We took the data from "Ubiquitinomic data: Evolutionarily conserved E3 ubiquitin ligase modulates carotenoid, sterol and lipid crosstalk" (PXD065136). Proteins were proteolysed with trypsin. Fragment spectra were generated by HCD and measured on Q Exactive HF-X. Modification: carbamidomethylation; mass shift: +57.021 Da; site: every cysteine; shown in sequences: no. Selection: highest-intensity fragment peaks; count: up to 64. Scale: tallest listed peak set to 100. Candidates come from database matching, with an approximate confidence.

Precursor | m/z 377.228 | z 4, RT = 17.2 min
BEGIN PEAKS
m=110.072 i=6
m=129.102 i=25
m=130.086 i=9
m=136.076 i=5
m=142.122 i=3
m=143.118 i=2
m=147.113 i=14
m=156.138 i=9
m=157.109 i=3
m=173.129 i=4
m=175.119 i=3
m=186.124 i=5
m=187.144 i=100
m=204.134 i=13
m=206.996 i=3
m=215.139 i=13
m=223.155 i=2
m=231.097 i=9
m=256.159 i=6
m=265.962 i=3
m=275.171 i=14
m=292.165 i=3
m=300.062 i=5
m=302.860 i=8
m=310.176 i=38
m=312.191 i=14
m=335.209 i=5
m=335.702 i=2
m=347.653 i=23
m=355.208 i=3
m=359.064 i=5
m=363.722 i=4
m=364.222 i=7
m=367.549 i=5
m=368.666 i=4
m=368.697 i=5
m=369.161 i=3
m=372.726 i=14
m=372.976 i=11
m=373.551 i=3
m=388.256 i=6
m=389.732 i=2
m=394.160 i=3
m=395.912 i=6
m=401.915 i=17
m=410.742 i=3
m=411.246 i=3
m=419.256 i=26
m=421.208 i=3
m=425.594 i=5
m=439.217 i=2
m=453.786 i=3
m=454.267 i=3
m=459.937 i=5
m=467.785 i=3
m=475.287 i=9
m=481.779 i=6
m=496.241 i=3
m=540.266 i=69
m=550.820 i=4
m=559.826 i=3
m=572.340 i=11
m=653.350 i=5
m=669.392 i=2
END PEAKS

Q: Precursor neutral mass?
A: The neutral mass is 1504.883 Da, from (m/z − 1.00728) × 4.

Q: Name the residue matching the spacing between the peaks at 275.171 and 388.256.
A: They sit 113.085 apart, and that matches leucine or isoleucine (L/I) (residue mass 113.084).

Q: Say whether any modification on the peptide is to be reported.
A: No, none.

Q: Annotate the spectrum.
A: 147.11 = y1 +K, 204.13 = y2 +G, 275.17 = y3 +A, 388.26 = y4 +L, 475.29 = y5 +S, 572.34 = y6 +P, 669.39 = y7 +P, 355.21 = b3 +RPT, 256.16 = b4^2+ +R, 419.26 = b7^2+ +PTK, 467.79 = b8^2+ +P, 312.19 = b8^3+, 559.83 = b10^2+ +PS, 373.55 = b10^3+, 411.25 = b11^3+ +L, 129.10 = y1-H2O, 130.09 = y1-NH3, 186.12 = y2-H2O, 410.74 = b7-NH3^2+, 550.82 = b10-H2O^2+, 372.73 = parent-H2O^4+, 372.98 = parent-NH3^4+

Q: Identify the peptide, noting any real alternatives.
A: RPTRPTKPPSLAGK (99%)

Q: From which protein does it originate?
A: Adenylyl cyclase-associated protein (A0A0F7ST07), residues 330 to 343.

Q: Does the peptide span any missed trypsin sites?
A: No, none.

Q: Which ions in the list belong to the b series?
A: b3, b4, b7, b8, b10 and b11.

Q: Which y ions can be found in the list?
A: y1, y2, y3, y4, y5, y6 and y7.